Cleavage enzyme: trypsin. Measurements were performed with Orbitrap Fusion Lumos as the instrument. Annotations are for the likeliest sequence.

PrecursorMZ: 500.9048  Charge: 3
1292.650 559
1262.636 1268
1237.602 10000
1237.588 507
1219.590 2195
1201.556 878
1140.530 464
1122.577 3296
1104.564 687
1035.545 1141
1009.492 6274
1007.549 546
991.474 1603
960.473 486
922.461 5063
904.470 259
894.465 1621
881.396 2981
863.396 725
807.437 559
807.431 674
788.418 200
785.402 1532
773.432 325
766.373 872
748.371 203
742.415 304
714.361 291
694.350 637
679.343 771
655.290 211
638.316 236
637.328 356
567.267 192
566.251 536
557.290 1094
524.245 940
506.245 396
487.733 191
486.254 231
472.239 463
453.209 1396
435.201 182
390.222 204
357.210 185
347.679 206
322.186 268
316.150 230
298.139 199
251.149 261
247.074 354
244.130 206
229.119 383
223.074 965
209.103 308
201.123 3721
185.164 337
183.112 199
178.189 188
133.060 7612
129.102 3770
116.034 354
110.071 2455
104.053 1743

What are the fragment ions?
- 133.060: y1
- 229.119: b2
- 357.210: b3
- 472.239: b4
- 714.361: b6
- 785.402: b7
- 922.461: b8
- 1035.545: b9
- 1122.577: b10
- 1237.602: b11
- 116.034: y1-NH3
- 247.074: y2-NH3
- 1104.564: b10-H2O
- 1219.590: b11-H2O
- 201.123: a2
- 894.465: a8
- 1007.549: a9
- 209.103: internal AH
- 244.130: internal KD
- 251.149: internal HI
- 298.139: internal ISD-H2O
- 316.150: internal ISD
- 322.186: internal IAH
- 453.209: internal HISD
- 486.254: internal IKDE
- 104.053: imm M
- 110.071: imm H

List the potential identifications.
* DIKDEIAHISDMN, very strong

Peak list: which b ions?
b2, b3, b4, b6, b7, b8, b9, b10 and b11.